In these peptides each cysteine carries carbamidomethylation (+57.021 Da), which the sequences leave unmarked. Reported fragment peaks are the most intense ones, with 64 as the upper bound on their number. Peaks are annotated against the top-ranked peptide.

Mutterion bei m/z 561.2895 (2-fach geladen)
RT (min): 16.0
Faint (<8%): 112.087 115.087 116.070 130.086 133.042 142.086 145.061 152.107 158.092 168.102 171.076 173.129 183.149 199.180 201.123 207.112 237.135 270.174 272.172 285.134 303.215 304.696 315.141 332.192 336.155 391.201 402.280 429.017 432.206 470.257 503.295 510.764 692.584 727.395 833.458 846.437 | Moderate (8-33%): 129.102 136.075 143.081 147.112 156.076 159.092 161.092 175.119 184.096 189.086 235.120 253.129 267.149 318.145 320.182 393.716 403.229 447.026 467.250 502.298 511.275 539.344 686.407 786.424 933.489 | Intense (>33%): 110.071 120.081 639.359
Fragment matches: 175.12 y1 +R, 403.23 y2 +K(+100.02), 502.30 y3 +V, 639.36 y4 +H, 320.18 y4 2+, 786.42 y5 +F, 393.72 y5 2+, 933.49 y6 +F, 467.25 y6 2+, 510.76 y7 2+ +S, 189.09 b2 +TS, 336.16 b3 +F, 158.09 y1-NH3, 171.08 b2-H2O, 318.15 b3-H2O, 161.09 a2, 237.14 internal-HV, 285.13 internal-FH, 110.07 immonium H, 112.09 immonium R-NH3, 120.08 immonium F
Suggested sequence: TSFFHVK(+100.02)R, probability 99%
PTMs: succinylation on K7; Chemical formula: C52H76N14O14; Calculated mass: 1120.5665 Da; Precursor error: -1.9 ppm; Intensity explained: 57%; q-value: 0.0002; Source protein: AP-2 complex subunit mu (Ap2m1, P84091); Residues: 53-60; Measured neutral mass: 1120.564 Da

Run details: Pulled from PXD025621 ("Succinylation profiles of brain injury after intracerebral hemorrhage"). Species of origin: Mus musculus. Sample details: strain: C57BL/6; material: brain tissue; treatment: sham (saline injection); time: 3 days after surgery; extract: succinyllysine-enriched peptides. Enzyme used for proteolysis: trypsin. The instrument was Q Exactive HF, and the fragmentation method was HCD.